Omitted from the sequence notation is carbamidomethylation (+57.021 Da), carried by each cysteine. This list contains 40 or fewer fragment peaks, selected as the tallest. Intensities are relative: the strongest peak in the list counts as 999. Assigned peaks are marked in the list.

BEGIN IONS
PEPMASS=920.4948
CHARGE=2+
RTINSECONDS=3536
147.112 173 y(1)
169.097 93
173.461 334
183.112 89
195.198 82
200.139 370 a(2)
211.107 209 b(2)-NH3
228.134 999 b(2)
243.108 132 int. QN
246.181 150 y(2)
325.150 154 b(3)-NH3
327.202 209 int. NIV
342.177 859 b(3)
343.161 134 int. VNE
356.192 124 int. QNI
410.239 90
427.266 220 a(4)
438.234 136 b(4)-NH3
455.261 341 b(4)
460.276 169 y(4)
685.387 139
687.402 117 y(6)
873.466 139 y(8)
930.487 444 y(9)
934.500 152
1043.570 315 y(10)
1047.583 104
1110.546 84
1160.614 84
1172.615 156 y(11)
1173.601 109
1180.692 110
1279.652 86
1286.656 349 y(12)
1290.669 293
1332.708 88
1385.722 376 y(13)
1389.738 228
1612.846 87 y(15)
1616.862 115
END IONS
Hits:
1. VQNIVNELGGENIDVVK, 0.99
Modifications: none; Molecular formula: C79H134N22O28; Monoisotopic mass: 1838.9738 Da; Precursor error: +0.7 ppm; Share of listed intensity explained: 74%; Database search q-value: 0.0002; Order not fixed by the main ion series: V1-Q2, G10-E11, N12-I13, D14-V15

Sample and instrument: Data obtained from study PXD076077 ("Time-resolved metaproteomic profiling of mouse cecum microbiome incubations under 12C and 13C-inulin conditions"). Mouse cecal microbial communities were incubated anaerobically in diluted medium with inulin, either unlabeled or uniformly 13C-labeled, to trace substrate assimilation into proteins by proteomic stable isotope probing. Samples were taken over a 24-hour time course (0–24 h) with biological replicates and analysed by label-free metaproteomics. Enzyme used for proteolysis: trypsin. These are HCD spectra acquired on Orbitrap Fusion.